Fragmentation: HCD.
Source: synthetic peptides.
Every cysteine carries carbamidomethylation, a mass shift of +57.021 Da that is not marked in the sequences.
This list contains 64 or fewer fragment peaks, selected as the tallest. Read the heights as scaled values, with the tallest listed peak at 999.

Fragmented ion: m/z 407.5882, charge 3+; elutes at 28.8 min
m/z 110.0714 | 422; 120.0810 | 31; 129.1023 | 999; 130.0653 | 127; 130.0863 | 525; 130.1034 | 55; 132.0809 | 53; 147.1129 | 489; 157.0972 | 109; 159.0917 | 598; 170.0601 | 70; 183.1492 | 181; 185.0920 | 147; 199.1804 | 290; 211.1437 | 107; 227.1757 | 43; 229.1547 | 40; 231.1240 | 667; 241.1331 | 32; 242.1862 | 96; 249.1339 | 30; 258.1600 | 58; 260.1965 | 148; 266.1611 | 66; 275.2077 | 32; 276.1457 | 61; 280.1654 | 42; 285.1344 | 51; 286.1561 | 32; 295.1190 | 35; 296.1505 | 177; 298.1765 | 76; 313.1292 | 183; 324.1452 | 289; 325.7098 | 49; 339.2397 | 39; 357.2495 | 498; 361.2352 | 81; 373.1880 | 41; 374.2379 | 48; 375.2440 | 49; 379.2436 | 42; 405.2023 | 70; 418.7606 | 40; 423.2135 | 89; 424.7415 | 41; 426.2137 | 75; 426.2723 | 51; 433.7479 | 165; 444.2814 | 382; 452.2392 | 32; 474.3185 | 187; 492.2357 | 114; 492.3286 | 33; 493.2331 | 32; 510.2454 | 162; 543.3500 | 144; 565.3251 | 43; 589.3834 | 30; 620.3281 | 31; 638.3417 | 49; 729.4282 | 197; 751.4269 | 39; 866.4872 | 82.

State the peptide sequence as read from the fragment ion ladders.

The neutral mass is 1219.743 Da for the 3+ precursor at m/z 407.5882.

y series | from C-terminus | start H2O + H+ (19.018):
y1 147.1129: +128.0951 = K
y2 260.1965: +113.0836 = L/I
y3 357.2495: +97.0530 = P
y4 444.2814: +87.0319 = S
y5 543.3500: +99.0686 = V
y6 729.4282: +186.0782 = W
y7 866.4872: +137.0590 = H
MH+ - last y ion: 354.26 = an unread stretch

b series | from N-terminus | start H+ (1.007):
b2 227.1757: +226.1684 = maybe L/I + L/I
b4 492.3286: +265.1529 = a gap (could be H + K, in either order)

From b 227.1757, y 866.4872 and the neutral mass: 128.09 = K

What the steps support is [226.1684 Da]KHWVSPLK; they leave the rest open. L is written for L/I.

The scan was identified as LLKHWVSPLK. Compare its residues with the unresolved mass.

LL accounts for the 226.1684 gap (calc. 226.168).
Its calculated mass is 1219.744 Da, and the precursor gives 1219.743.

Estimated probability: 99%
Assigned peaks:
* 129.1023 = y1-H2O
* 159.0917 = W immonium
* 130.0863 = y1-NH3
* 357.2495 = y3
* 147.1129 = y1
* 110.0714 = H immonium
* 444.2814 = y4
* 199.1804 = a2
* 324.1452 = int HW
* 729.4282 = y6
* 474.3185 = b4-H2O
* 183.1492 = int PL-CO
* 296.1505 = int HW-CO
* 433.7479 = y7^2+
* 510.2454 = int HWVS
* 260.1965 = y2
* 185.0920 = int SP
* 543.3500 = y5
* 157.0972 = int SP-CO
* 211.1437 = int PL
* 242.1862 = y2-H2O
* 423.2135 = int HWV
* 866.4872 = y7
* 298.1765 = int SPL
* 266.1611 = int KH
* 258.1600 = int WV-CO
* 426.2723 = y4-H2O
* 227.1757 = b2
* 565.3251 = int LKHW
* 280.1654 = int SPL-H2O
* 379.2436 = int LKH
* 373.1880 = int WVS
* 424.7415 = y7-H2O^2+
* 339.2397 = y3-H2O
* 492.3286 = b4
* 452.2392 = int KHW
* 286.1561 = int WV